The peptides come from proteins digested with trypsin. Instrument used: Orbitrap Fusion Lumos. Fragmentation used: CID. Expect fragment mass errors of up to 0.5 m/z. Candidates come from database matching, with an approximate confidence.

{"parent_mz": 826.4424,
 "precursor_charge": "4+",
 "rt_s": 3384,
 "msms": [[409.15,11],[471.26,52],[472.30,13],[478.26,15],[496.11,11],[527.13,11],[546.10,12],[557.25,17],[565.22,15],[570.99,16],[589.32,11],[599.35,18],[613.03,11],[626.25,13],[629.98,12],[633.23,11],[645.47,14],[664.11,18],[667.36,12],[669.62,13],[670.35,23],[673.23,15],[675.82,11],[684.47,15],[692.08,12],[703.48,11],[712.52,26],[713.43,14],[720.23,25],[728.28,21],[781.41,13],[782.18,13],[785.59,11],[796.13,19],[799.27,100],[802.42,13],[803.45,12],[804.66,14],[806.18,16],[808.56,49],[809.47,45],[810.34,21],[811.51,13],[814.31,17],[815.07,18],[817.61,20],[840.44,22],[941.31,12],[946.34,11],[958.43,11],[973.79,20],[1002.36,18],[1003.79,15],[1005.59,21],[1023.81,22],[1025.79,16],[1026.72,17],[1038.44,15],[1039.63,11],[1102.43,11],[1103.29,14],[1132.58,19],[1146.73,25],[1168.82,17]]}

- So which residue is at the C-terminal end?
  Arginine, i.e. R.

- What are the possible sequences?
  {"YLDLLNRDHLLGDHVDGVFAAQQIKPQAR": "99%"}

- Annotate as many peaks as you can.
  y4 471.26; y4 isotope 472.30; b9²⁺ 570.99; y5 599.35; y6 or b12²⁺ 712.52; y7 840.44; b18²⁺ 1023.81; y19²⁺ 1025.79; b20²⁺ 1132.58

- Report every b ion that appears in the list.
  b9, b18 and b20.